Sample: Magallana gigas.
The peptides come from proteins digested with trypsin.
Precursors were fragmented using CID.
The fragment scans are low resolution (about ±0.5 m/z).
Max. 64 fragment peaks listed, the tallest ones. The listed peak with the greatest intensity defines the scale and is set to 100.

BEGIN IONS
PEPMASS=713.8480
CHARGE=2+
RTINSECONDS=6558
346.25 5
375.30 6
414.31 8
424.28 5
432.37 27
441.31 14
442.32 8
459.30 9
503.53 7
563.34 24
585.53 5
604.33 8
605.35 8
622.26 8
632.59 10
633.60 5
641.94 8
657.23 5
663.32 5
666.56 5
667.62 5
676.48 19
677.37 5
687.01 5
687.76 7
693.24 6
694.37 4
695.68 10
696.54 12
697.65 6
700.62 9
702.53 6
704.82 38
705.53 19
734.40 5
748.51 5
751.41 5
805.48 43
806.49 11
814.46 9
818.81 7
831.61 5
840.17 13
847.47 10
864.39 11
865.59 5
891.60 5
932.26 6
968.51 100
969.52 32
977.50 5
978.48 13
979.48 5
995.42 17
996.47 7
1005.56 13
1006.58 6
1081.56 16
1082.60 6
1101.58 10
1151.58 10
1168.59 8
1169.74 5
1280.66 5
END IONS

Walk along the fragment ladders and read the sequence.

Precursor m/z 713.8480 at 2+ works out to 1425.681 Da neutral mass.

y ladder as read from the C-terminus, with water plus a proton (19.018) as the base:
y? 375.30: +356.28 = an unassigned stretch
y? 432.37: +57.07 = G
y? 563.34: +130.97 = M
y? 676.48: +113.14 = L/I
y? 805.48: +129.00 = E
y? 968.51: +163.03 = Y
y? 1081.56: +113.05 = L/I
y? 1168.59: +87.03 = S
Taking the last y ion from MH+ leaves 258.10 = a mass that would fit E + E

b series read N-terminus first; origin at a proton (1.007):
b? 346.25: +345.24 = an unassigned stretch
b? 459.30: +113.05 = L/I
b? 622.26: +162.96 = Y
b? 751.41: +129.15 = E
b? 864.39: +112.98 = L/I
b? 995.42: +131.03 = M
b? 1151.58: +156.16 = possibly R, or G + V (order not shown)
b? 1280.66: +129.08 = E
Gap between the last b ion and the whole peptide (MH+, less water): 128.02 = K/Q

From b 1151.58, y 375.30 and the neutral mass: 99.18 = V

These steps get as far as <gap 258.10>SLYELMGVE(K/Q), leaving the gaps open. Any L could be I.

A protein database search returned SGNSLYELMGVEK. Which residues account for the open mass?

258.10 = SGN (calculated 258.096)
Calculated mass 1425.681 Da; observed 1425.681 Da.

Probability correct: 99%
Ion assignments:
m/z 375.30: y3
m/z 432.37: y4
m/z 563.34: y5
m/z 676.48: y6
m/z 805.48: y7
m/z 968.51: y8
m/z 1081.56: y9
m/z 1168.59: y10
m/z 641.94: y11²⁺
m/z 346.25: b4
m/z 459.30: b5
m/z 622.26: b6
m/z 751.41: b7
m/z 864.39: b8
m/z 995.42: b9
m/z 1151.58: b11
m/z 1280.66: b12
m/z 414.31: y4-H2O
m/z 441.31: b5-H2O
m/z 604.33: b6-H2O
m/z 734.40: b7-NH3
m/z 847.47: b8-NH3
m/z 977.50: b9-H2O
m/z 978.48: b9-NH3
m/z 704.82: precursor-H2O²⁺
m/z 677.37: y6 13C
m/z 806.49: y7 13C
m/z 969.52: y8 13C
m/z 979.48: b9-NH3 13C
m/z 996.47: b9 13C
m/z 1082.60: y9 13C
m/z 1169.74: y10 13C